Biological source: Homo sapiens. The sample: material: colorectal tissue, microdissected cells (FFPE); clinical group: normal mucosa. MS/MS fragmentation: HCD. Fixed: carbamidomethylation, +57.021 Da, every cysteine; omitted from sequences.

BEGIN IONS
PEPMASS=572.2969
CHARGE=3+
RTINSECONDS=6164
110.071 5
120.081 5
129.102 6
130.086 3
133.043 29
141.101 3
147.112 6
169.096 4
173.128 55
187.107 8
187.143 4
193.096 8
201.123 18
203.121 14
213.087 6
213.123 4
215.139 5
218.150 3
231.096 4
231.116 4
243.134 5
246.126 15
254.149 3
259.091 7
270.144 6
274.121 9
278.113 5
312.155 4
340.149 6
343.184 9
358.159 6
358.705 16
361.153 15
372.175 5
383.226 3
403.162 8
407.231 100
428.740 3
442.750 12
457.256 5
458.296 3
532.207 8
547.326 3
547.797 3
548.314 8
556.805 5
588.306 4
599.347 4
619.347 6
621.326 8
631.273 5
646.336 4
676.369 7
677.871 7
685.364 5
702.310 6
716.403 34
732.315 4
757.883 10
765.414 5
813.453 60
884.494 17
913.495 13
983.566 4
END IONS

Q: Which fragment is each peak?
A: 147.11 y1 +K, 548.31 y5, 619.35 y6 +A, 716.40 y7 +P, 358.71 y7^2, 813.45 y8 +P, 407.23 y8^2, 884.49 y9 +A, 442.75 y9^2, 983.57 y10 +V, 556.81 y11^2 +E, 621.33 y12^2 +E, 677.87 y13^2 +L, 757.88 y14^2 +C, 201.12 b2 +SL, 361.15 b3 +C, 732.32 b6 +LEE, 129.10 y1-H2O, 130.09 y1-NH3, 547.80 y11-H2O^2, 173.13 a2, 141.10 int(AP-CO), 169.10 int(AP), 215.14 int(LE-CO), 231.10 int(EE-CO), 243.13 int(LE), 246.13 int(LC-CO), 259.09 int(EE), 274.12 int(LC), 340.15 int(EEV-H2O), 358.16 int(EEV), 372.18 int(LEE), 403.16 int(CLE), 532.21 int(CLEE), 133.04 immonium C(cam)

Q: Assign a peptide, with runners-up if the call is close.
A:
* SLCLEEVAPPASGTRK	0.99

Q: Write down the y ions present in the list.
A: y1, y5, y6, y7, y8, y9, y10, y11, y12, y13 and y14.

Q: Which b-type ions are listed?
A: b2, b3 and b6.

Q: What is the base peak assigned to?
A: At m/z 407.231 the ion is y8^2, which denotes the last 8 residues (PPASGTRK), charge 2+.